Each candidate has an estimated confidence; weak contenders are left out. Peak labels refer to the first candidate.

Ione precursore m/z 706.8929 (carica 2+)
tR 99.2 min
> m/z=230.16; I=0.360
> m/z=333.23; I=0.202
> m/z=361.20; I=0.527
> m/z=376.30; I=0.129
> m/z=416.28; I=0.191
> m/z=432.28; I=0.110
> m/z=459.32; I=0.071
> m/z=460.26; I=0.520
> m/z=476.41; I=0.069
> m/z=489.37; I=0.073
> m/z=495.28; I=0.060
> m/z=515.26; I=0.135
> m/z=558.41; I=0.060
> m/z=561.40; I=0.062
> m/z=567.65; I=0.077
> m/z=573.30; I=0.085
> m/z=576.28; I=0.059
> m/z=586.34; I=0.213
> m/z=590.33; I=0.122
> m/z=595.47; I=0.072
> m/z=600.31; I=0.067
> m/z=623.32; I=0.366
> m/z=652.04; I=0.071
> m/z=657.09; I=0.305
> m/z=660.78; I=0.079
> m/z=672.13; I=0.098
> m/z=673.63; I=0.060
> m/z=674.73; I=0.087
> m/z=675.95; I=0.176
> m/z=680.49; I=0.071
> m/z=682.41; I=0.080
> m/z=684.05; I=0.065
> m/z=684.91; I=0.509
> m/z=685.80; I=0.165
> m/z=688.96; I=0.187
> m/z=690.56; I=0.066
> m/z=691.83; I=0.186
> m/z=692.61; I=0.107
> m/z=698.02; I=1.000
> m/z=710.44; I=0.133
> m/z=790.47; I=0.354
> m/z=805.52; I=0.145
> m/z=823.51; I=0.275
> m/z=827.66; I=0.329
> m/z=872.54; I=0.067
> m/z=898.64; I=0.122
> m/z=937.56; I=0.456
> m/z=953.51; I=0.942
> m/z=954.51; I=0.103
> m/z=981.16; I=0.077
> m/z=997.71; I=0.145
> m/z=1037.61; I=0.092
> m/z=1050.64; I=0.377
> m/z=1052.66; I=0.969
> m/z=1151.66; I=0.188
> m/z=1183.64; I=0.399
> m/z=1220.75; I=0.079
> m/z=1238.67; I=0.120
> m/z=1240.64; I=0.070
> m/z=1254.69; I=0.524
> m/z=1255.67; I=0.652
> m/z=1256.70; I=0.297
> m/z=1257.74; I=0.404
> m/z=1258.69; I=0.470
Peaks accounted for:
476.41 → y4+
590.33 → y5+
790.47 → y7+
953.51 → y8+
1052.66 → y9+
361.20 → b1+
460.26 → b2+
623.32 → b3+
710.44 → b4+
823.51 → b5+
937.56 → b6+
1050.64 → b7+
1151.66 → b8+
1238.67 → b9+
459.32 → y4-NH3+
573.30 → y5-NH3+
805.52 → b5-H2O+
1220.75 → b9-H2O+
333.23 → a1+
432.28 → a2+
595.47 → a3+
682.41 → a4+
698.02 → p-H2O++
954.51 → y8+ iso1
Call: (+229.16)-MVYSINLTSR
ID confidence: 99%
PTMs: a TMT 6/10/11-plex tag on the N-terminus; Elemental formula: C59[13C]4H106N15[15N]O18S; Calculated monoisotopic mass: 1411.7696 Da; Precursor mass error: +1.1 ppm; Backbone bonds with an ion: 9 of 9; Neutral mass: 1411.771 Da

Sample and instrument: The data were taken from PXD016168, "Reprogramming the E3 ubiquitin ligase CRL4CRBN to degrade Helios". Organism(s): Homo sapiens. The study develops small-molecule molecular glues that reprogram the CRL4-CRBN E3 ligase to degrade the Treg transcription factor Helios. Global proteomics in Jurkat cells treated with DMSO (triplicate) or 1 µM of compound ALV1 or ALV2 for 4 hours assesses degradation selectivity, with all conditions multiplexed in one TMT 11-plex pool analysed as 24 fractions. Sample details: run type: fraction series; strain: Jurkat; material: cells; health: T-cell acute lymphoblastic leukemia cell line; time: 4 hours; tmt channels: vehicle (DMSO) x3, ALV1 1 µM, ALV2 1 µM; fraction: 9. The sample was digested using trypsin. Spectra from Orbitrap Fusion Lumos, fragmentation method CID. Fragment masses are of low resolution, good to about 0.5 m/z.